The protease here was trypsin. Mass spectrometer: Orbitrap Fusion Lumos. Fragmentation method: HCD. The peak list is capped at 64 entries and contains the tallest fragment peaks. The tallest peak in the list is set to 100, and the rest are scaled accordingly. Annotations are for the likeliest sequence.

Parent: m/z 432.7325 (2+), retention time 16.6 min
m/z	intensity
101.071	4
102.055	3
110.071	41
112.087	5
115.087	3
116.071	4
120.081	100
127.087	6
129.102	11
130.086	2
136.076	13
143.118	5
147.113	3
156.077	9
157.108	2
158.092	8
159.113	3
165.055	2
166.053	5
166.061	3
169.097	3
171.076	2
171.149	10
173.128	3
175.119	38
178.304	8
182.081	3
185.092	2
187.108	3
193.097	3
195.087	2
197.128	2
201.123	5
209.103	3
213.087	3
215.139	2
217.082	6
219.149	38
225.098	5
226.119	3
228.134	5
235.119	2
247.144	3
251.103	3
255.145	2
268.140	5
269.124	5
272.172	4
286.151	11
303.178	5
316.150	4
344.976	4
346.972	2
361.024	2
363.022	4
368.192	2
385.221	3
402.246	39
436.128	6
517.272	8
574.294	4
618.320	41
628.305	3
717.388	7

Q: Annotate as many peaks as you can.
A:
m/z 175.12: y1 +R
m/z 303.18: y2 +Q
m/z 402.25: y3 +V
m/z 517.27: y4 +D
m/z 618.32: y5 +T
m/z 717.39: y6 +V
m/z 247.14: b2 +FV
m/z 157.11: y1-H2O
m/z 158.09: y1-NH3
m/z 286.15: y2-NH3
m/z 385.22: y3-NH3
m/z 219.15: a2
m/z 173.13: internal VT-CO
m/z 201.12: internal VT
m/z 217.08: internal TD
m/z 228.13: internal VQ
m/z 316.15: internal VTD
m/z 101.07: imm Q
m/z 112.09: imm R-NH3
m/z 120.08: imm F

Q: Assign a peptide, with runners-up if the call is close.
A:
1. FVTDVQR | 98%

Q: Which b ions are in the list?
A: b2.

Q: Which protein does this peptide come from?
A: Band 7 domain-containing protein (O3P69_015469, A0AAW0T799), residues 54 to 60; number of other genes with the same peptide: 1.

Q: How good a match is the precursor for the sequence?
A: Referenced to the computed m/z of 432.7323, the error is +0.4 ppm.